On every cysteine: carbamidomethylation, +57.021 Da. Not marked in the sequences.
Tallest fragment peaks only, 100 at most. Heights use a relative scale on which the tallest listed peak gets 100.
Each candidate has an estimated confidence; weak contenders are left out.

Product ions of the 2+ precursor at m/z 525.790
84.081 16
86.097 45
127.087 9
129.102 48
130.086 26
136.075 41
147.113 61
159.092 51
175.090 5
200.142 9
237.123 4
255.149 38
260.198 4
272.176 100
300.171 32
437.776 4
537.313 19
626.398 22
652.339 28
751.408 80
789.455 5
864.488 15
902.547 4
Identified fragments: 147.113 y1+, 537.313 y4+, 652.339 y5+, 751.408 y6+, 864.488 y7+, 300.171 b2+, 129.102 y1-H2O+, 130.086 y1-NH3+, 272.176 a2+, 84.081 immonium K-NH3, 86.097 immonium L/I, 136.075 immonium Y, 159.092 immonium W
Top candidate: WLVDYARK - 99%
Modified residues: none
Chemical formula: C50H75N13O12
Theoretical neutral mass: 1049.5658 Da
Intensity explained: 84%
Bonds covered: 5 of 7
Source protein: Small ribosomal subunit protein uS7 (rpsG, Q88QN9)
Position in protein: 103-110
Measured neutral mass: 1049.565 Da
Order not shown by the fragments: Y5-R7

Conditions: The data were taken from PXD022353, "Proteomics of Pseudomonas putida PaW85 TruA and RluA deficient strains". Species of origin: Pseudomonas putida KT2440. The sample: strain: PaW85 (KT2440 isogenic); material: whole cells; genotype: truA deletion; medium: M9 glucose + casamino acids; time: mid-log phase. Proteins were subjected to digestion with trypsin. Which instrument? LTQ Orbitrap XL.